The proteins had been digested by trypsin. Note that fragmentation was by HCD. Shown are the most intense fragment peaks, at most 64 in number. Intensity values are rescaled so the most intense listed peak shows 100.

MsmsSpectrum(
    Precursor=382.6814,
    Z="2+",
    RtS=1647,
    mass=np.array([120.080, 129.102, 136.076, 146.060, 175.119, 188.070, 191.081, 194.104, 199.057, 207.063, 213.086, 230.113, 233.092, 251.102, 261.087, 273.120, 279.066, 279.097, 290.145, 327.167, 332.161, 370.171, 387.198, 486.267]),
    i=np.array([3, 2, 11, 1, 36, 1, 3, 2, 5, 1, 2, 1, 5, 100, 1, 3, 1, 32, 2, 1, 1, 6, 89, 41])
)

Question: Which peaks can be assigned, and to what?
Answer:
y1+ +R 175.119
y2+ +D 290.145
y3+ +P 387.198
y4+ +V 486.267
b2+ +DY 279.097
y2-NH3+ 273.120
y3-NH3+ 370.171
b2-H2O+ 261.087
a2+ 251.102
internal-PD 213.086
imm. Y 136.076

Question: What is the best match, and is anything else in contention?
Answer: DYVPDR (95%)

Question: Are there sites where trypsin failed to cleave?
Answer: Zero.

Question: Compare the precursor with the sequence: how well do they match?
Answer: The calculated m/z equals 382.6823; accordingly, the error equals -2.4 ppm.